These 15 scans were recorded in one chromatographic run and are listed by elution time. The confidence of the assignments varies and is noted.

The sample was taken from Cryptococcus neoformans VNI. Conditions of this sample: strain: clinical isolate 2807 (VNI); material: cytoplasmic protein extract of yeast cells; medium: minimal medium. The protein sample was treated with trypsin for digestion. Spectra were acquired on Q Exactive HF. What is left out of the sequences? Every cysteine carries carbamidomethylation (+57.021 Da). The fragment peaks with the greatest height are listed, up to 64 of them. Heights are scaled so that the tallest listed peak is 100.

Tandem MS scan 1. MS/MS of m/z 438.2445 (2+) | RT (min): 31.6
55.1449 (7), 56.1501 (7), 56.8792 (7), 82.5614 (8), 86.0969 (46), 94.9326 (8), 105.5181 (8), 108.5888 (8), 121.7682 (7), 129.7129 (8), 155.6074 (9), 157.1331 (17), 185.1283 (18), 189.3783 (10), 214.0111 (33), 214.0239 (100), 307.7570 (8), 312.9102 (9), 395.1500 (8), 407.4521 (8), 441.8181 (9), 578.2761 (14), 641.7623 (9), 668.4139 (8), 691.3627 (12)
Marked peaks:
m/z 86.0969: imm(L/I)
m/z 157.1331: a_2
m/z 185.1283: b_2
m/z 578.2761: y_6
m/z 691.3627: y_7
Plausible peptides:
#1 LAISASADK (tentative, 55%)
Precursor neutral mass: 874.474 Da

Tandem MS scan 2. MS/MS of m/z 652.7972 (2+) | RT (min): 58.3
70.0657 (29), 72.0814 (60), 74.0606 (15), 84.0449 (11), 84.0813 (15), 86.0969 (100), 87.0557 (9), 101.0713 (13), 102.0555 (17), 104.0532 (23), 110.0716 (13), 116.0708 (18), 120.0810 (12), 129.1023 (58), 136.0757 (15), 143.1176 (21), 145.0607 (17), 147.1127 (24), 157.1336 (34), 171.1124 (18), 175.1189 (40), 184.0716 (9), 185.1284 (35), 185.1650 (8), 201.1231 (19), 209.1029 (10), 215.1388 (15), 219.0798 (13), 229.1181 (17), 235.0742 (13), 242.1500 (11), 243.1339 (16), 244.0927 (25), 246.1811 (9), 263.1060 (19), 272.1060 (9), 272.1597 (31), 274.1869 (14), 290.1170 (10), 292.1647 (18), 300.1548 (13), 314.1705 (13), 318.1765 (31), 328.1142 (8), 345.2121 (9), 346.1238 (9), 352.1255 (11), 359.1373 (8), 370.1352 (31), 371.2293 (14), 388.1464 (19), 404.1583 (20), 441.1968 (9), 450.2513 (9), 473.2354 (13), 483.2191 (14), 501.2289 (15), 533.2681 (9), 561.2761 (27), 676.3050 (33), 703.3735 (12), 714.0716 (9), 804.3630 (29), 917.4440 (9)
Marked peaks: none
Plausible peptides: no reliable match
Precursor neutral mass: 1303.580 Da

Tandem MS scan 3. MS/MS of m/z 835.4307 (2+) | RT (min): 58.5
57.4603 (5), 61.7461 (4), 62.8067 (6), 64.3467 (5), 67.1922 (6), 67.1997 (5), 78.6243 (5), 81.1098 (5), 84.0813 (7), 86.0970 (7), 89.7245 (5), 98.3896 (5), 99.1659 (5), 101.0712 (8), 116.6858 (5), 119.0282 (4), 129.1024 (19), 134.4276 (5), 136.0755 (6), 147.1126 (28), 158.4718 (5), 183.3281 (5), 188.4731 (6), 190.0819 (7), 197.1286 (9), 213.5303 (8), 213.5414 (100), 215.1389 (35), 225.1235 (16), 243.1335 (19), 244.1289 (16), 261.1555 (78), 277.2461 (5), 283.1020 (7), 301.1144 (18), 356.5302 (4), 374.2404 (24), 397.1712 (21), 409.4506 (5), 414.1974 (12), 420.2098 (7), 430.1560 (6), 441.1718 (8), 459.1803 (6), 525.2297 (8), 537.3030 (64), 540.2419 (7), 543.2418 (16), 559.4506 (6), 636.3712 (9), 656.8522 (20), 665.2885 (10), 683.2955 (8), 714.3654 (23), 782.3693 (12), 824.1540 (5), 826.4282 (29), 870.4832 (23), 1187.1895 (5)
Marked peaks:
m/z 84.0813: imm(K-17)
m/z 86.0970: imm(L/I)
m/z 129.1024: y_1-18
m/z 147.1126: y_1
m/z 714.3654: y_7
m/z 826.4282: parent-18(2+)
Plausible peptides:
#1 KRGSDDSLPPSPNTAK (tentative, 55%)
Precursor neutral mass: 1668.847 Da

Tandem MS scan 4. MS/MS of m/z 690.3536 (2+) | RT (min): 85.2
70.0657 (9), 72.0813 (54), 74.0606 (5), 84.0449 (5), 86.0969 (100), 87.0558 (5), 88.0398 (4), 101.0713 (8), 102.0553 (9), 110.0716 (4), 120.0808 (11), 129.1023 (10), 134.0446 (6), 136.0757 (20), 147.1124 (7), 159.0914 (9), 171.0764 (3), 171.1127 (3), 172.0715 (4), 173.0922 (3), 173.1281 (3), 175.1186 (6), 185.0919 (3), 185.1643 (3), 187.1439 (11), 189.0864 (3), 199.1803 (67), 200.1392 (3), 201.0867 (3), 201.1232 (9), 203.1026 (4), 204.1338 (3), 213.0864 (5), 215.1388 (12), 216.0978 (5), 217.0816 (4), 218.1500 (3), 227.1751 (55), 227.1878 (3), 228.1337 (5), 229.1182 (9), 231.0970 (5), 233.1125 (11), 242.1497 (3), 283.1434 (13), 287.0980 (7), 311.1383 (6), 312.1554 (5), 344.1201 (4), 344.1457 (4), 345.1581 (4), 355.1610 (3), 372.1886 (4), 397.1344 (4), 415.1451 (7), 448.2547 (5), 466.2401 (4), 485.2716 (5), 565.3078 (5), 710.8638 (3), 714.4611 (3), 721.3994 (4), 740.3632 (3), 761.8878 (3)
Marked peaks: none
Plausible peptides: no peptide assigned
Precursor neutral mass: 1378.693 Da

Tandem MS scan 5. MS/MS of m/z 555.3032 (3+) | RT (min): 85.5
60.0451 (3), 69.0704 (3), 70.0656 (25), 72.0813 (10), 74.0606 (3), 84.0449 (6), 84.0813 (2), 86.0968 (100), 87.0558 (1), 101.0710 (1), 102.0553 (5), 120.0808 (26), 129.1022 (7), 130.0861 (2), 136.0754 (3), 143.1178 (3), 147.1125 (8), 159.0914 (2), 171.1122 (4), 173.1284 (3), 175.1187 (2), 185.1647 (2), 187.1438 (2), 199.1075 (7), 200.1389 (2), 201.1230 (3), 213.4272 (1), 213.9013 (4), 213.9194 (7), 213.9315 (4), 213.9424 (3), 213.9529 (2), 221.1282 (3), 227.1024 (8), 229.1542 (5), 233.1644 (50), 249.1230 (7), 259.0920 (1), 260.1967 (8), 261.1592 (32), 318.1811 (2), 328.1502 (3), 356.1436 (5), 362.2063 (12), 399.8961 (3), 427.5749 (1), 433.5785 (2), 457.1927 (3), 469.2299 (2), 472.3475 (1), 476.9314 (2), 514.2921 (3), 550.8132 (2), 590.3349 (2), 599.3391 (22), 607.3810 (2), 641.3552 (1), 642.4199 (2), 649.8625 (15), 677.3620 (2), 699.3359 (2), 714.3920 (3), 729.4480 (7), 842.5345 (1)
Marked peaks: none
Plausible peptides: none found
Precursor neutral mass: 1662.888 Da

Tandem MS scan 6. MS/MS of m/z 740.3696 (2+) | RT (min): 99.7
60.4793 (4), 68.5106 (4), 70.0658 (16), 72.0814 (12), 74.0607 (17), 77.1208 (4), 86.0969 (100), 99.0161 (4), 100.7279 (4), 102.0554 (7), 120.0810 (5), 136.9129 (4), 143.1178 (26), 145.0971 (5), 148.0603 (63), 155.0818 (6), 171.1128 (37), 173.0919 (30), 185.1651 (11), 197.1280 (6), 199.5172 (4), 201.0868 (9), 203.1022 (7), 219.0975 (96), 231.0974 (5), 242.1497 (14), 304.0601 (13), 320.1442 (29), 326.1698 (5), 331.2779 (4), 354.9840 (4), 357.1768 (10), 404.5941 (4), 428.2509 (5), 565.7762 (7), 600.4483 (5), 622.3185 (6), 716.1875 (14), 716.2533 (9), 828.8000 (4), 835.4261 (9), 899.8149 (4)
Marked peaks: none
Plausible peptides: none found
Precursor neutral mass: 1478.725 Da

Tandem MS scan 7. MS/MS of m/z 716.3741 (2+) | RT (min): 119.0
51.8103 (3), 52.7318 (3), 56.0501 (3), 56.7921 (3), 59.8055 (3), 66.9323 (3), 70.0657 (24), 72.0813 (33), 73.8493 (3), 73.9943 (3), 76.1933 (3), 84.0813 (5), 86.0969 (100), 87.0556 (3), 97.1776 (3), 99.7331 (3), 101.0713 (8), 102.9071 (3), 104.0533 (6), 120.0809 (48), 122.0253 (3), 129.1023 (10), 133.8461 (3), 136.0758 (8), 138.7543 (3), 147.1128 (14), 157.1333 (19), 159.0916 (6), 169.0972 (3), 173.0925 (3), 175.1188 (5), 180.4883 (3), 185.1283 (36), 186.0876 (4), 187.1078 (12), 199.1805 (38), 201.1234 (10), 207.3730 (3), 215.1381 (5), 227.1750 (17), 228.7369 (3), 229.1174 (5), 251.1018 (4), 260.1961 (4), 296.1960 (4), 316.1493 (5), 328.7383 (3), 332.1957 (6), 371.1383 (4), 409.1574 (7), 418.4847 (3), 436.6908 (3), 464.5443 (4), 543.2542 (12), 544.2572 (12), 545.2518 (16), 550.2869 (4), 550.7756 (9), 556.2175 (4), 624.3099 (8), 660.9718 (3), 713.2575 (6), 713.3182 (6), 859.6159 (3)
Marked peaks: none
Plausible peptides: unidentified
Precursor neutral mass: 1430.734 Da

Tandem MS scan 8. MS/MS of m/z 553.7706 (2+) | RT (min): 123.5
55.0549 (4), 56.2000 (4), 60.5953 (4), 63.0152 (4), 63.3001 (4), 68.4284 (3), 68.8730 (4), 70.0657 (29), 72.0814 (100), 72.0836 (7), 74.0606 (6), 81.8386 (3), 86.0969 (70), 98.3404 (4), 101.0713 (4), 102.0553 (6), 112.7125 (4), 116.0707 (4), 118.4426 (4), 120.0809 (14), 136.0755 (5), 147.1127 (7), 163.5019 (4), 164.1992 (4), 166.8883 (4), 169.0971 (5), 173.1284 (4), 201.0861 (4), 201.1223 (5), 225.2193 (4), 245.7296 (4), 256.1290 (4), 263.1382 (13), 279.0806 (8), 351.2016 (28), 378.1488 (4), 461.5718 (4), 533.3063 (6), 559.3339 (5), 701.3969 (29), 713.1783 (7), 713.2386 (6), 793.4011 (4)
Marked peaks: none
Plausible peptides: unidentified
Precursor neutral mass: 1105.527 Da

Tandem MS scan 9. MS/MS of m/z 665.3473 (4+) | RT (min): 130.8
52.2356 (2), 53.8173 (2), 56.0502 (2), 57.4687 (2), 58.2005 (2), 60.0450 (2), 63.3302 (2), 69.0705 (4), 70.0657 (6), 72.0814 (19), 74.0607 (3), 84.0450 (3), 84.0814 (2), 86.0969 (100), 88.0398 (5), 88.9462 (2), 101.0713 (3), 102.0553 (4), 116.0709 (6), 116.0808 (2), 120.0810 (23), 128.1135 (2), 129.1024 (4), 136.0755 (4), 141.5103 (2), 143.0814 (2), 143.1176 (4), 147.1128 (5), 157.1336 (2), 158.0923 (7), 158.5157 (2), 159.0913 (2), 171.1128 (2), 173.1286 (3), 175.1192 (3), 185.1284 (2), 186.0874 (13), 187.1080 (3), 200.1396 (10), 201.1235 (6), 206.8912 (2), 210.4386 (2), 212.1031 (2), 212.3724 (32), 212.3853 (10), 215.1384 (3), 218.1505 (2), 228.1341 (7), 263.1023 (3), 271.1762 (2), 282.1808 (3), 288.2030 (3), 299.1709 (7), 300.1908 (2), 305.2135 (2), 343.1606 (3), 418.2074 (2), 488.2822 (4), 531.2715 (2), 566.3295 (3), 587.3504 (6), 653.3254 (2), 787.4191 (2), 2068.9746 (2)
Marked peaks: none
Plausible peptides: not identified
Precursor neutral mass: 2657.360 Da

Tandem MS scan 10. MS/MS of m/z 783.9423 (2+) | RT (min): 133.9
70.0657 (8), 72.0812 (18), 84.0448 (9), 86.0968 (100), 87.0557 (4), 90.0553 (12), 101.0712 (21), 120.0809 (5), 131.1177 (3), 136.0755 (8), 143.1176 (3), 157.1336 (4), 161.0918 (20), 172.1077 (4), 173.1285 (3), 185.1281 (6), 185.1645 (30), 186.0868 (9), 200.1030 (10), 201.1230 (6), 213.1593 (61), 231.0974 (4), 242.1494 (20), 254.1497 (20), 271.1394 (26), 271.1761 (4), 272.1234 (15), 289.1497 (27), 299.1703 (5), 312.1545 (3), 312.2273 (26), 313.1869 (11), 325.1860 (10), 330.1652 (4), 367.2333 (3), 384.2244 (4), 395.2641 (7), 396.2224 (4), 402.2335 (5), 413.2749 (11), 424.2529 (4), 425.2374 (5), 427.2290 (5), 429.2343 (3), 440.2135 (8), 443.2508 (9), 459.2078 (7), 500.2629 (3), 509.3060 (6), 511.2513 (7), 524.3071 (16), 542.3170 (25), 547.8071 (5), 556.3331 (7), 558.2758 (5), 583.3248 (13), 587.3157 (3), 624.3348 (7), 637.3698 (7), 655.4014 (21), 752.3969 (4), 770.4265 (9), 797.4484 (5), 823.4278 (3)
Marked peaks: none
Plausible peptides: no reliable match
Precursor neutral mass: 1565.870 Da

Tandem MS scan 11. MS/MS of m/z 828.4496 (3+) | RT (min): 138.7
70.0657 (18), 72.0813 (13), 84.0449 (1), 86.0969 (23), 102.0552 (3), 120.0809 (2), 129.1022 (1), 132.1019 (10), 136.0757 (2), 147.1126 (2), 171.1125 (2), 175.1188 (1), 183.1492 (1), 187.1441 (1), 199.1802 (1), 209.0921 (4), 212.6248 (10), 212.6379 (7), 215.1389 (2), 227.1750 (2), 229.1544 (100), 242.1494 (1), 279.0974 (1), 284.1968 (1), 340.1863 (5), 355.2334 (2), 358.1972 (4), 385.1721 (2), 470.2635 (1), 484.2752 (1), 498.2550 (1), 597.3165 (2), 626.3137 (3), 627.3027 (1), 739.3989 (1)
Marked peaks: none
Plausible peptides: unassigned
Precursor neutral mass: 2482.327 Da

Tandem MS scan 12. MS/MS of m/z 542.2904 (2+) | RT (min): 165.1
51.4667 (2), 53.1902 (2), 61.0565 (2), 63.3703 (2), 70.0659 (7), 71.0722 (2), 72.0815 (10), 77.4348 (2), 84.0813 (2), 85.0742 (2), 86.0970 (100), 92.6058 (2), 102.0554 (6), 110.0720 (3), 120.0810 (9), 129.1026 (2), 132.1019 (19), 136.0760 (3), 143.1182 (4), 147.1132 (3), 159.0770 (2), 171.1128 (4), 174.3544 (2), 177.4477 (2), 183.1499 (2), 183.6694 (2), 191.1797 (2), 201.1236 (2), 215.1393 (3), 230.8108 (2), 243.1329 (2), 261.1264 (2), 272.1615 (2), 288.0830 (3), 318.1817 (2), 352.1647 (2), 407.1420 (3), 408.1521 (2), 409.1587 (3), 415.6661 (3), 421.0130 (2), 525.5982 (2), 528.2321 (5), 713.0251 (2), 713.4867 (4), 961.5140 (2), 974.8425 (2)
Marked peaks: none
Plausible peptides: unidentified
Precursor neutral mass: 1082.566 Da

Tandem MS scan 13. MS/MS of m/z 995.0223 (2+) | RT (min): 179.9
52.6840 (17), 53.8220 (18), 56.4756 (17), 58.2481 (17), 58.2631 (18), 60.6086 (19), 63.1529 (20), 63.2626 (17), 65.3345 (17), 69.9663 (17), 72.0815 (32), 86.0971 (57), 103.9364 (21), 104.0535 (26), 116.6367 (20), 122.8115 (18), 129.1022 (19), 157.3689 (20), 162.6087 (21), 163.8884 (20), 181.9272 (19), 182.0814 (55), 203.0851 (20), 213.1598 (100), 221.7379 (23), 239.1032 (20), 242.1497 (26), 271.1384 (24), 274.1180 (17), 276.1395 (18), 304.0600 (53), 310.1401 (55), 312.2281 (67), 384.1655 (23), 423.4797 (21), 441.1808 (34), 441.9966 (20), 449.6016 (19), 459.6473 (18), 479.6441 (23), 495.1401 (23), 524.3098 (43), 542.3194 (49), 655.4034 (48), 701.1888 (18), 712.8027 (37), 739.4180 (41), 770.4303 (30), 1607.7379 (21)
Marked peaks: none
Plausible peptides: no peptide assigned
Precursor neutral mass: 1988.030 Da

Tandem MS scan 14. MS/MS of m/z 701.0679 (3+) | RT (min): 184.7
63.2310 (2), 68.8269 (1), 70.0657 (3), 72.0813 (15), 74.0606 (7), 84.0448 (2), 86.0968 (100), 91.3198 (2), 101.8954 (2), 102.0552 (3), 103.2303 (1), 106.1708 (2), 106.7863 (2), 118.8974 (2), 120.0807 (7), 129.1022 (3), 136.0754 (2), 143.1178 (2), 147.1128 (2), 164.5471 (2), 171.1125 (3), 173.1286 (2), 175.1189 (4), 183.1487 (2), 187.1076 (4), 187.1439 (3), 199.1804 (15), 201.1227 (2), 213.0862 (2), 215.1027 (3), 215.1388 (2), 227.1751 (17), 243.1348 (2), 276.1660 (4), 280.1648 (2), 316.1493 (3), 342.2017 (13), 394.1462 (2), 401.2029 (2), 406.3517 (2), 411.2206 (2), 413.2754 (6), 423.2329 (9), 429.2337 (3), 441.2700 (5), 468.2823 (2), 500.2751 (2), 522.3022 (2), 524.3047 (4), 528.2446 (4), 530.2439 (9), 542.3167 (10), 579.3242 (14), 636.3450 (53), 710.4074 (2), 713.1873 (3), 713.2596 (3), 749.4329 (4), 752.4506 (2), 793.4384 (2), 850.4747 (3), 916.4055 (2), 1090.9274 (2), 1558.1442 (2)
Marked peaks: none
Plausible peptides: none found
Precursor neutral mass: 2100.182 Da

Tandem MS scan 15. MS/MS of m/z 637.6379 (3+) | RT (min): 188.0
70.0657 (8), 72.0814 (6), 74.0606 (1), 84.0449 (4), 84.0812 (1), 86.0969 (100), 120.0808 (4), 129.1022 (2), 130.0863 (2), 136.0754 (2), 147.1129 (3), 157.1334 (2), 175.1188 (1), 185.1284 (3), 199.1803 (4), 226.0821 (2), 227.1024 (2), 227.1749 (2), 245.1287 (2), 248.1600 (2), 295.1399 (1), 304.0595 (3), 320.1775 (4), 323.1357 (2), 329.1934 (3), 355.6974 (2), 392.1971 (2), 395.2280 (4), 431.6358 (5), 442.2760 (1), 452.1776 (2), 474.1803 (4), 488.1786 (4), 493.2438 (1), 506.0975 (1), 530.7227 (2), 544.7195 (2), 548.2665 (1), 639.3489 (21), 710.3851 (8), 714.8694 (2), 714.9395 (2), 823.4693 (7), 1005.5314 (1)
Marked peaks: none
Plausible peptides: not identified
Precursor neutral mass: 1909.892 Da